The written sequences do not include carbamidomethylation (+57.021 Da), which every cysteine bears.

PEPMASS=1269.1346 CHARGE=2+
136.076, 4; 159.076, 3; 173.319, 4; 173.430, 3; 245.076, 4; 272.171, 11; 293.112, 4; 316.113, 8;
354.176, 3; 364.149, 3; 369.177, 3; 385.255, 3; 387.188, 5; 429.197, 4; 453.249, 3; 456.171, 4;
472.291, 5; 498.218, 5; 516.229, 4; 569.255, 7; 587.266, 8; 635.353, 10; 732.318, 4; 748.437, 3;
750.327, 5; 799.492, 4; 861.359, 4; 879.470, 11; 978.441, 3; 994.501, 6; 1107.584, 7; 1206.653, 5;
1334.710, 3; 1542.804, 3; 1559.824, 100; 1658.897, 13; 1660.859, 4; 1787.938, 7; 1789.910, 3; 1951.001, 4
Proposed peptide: SALDEAYEVPQQVIDMIYSLPR
Conf.: 99%
Modified residues: none
Molecular formula: C113H177N27O37S
Precursor error: +1.1 ppm
Explained intensity: 92%
Cleavages seen: 17 of 21
Order not fixed by the main ion series: S1-A2, L3-D4, P10-Q11, P21-R22
Peaks accounted for: 136.076 -> imm. Y; 159.076 -> b2; 245.076 -> DE internal; 272.171 -> y2; 293.112 -> YE internal; 316.113 -> DEA internal; 354.176 -> PQQ internal; 364.149 -> EAY internal; 369.177 -> b4-H2O; 385.255 -> y3; 387.188 -> b4; 429.197 -> ALDE internal; 472.291 -> y4; 498.218 -> b5-H2O; 516.229 -> b5; 569.255 -> b6-H2O; 587.266 -> b6; 635.353 -> y5; 732.318 -> b7-H2O; 748.437 -> y6; 750.327 -> b7; 861.359 -> b8-H2O; 879.470 -> y7; 978.441 -> b9; 994.501 -> y8; 1107.584 -> y9; 1206.653 -> y10; 1334.710 -> y11; 1542.804 -> y13-NH3; 1559.824 -> y13; 1658.897 -> y14; 1787.938 -> y15; 1951.001 -> y16

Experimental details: Proteins were subjected to digestion with trypsin. Instrument = Orbitrap Exploris 480; fragmentation = HCD.